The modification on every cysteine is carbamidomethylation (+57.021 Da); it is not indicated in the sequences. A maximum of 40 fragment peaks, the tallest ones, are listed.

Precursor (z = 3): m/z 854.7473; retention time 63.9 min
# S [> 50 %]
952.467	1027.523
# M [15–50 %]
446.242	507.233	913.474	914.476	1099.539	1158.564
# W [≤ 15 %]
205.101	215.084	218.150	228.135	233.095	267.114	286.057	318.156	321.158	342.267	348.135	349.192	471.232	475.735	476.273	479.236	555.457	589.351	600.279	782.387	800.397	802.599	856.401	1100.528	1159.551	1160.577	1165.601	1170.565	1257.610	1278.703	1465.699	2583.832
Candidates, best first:
1. SFVHESLLNMFSAFPSNAHPMAK, near certain, 99%
Mods: none; Molecular formula: C116H172N30O32S2; Theoretical neutral mass: 2561.2195 Da; Error: +0.2 ppm; Intensity explained: 75%; Backbone bonds with an ion: 13 of 22; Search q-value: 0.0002; Protein: Citrate synthase (gltA, P56062); Taxon: Helicobacter pylori; Precursor neutral mass: 2561.220 Da; Order taken from the database: S1-H4, S6-L7, P15-H19, A22-K23
Peaks accounted for: y2 (218.150), y3 (349.192), y4 (446.242), y9 (952.467), y10 (1099.539), y11 (1170.565), y12 (1257.610), b4 (471.232), b5 (600.279), b7 (800.397), b8 (913.474), b9 (1027.523), b10 (1158.564), b7-H2O (782.387), internal-LN (228.135), internal-HE (267.114), internal-PSNAH (507.233), b8 isotope (914.476), y10 isotope (1100.528), b10 isotope (1159.551)

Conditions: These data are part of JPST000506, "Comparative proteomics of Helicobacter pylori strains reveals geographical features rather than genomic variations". Experimental condition: organism: Helicobacter pylori. Digest: trypsin.